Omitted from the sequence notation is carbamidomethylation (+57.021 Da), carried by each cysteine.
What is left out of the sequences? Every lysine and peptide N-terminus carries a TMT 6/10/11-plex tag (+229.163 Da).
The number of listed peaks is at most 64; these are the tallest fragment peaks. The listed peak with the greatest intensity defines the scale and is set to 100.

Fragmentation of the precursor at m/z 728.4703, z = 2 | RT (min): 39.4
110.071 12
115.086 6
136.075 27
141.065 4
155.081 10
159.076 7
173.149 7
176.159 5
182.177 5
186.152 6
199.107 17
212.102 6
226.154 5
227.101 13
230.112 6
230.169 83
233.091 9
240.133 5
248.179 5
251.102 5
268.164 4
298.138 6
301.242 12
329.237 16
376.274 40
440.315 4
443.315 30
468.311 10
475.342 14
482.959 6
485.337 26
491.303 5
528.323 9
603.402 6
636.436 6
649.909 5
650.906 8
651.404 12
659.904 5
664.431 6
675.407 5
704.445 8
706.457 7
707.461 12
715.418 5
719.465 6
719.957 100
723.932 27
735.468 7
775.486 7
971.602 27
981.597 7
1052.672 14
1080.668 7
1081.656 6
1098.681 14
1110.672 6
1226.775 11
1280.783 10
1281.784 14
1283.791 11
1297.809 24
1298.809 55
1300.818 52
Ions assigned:
m/z 376.274: y1
m/z 475.342: y2
m/z 603.402: y3
m/z 704.445: y4
m/z 775.486: y5
m/z 971.602: y7
m/z 329.237: b1
m/z 485.337: b2
m/z 981.597: b7
m/z 491.303: b7^2
m/z 1080.668: b8
m/z 1110.672: y8-17
m/z 468.311: b2-17
m/z 664.431: b4-17
m/z 735.468: b5-17
m/z 301.242: a1
m/z 1052.672: a8
m/z 719.465: parent-18^2
m/z 719.957: parent-17^2
m/z 268.164: internal-PVA
m/z 230.169: tag ion
Proposed peptide: VRPVATQVK (0.99)
Elemental formula: C60[13C]8H120N16[15N]2O16; Precursor mass error: -5.4 ppm; Explained intensity: 45%; Cleavages seen: 7 of 8; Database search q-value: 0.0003; Residues whose order the peaks leave open: P3-V4

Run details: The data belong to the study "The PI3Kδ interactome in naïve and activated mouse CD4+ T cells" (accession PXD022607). The sample material stems from Mus musculus. Sample conditions: material: CD4+ T cell blasts; extract: streptavidin affinity purification; mixed: p110δ-AviTag vs control pull-down, unstimulated vs TCR-stimulated. Digestion of the proteins employed trypsin. For these measurements the instrument was Q Exactive Plus and fragmentation was done by HCD.